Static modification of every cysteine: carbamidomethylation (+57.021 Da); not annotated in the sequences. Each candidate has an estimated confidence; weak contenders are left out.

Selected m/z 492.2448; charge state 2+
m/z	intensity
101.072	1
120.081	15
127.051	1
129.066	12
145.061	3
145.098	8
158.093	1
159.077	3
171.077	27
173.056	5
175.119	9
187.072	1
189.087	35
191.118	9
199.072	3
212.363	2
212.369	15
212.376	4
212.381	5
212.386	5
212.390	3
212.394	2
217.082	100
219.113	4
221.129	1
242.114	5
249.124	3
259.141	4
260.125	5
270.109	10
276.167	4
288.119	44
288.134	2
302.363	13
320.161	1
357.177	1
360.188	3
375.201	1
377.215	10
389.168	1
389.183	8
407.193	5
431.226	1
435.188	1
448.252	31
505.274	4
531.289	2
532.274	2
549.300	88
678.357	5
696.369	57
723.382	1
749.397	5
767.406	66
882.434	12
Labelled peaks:
175.119	y(1)+ +R
276.167	y(2)+ +T
377.215	y(3)+ +T
448.252	y(4)+ +A
549.300	y(5)+ +T
696.369	y(6)+ +F
767.406	y(7)+ +A
882.434	y(8)+ +D
217.082	b(2)+ +TD
288.119	b(3)+ +A
435.188	b(4)+ +F
158.093	y(1)-NH3+
259.141	y(2)-NH3+
360.188	y(3)-NH3+
431.226	y(4)-NH3+
531.289	y(5)-H2O+
532.274	y(5)-NH3+
678.357	y(6)-H2O+
749.397	y(7)-H2O+
375.201	y(7)-H2O++
199.072	b(2)-H2O+
270.109	b(3)-H2O+
189.087	a(2)+
260.125	a(3)+
407.193	a(4)+
159.077	internal DA-CO
187.072	internal DA
191.118	internal AF-CO
219.113	internal AF
221.129	internal FT-CO
249.124	internal FT
320.161	internal AFT
120.081	Imm-F
Interpretation: TDAFTATTR
Estimated confidence: firm
Mods: none
Formula: C41H66N12O16
Error: +3.1 ppm
Backbone bonds with an ion: 8 of 8
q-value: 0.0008
Order not shown by the fragments: none

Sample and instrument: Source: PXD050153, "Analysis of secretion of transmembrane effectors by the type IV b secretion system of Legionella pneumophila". The sample derives from Legionella pneumophila. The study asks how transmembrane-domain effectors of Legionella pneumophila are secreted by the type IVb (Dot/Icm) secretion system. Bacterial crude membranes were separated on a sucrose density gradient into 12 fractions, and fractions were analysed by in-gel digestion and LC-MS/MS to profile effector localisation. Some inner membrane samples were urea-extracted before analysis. Digestion enzyme: trypsin. Instrument = Q Exactive; fragmentation = HCD.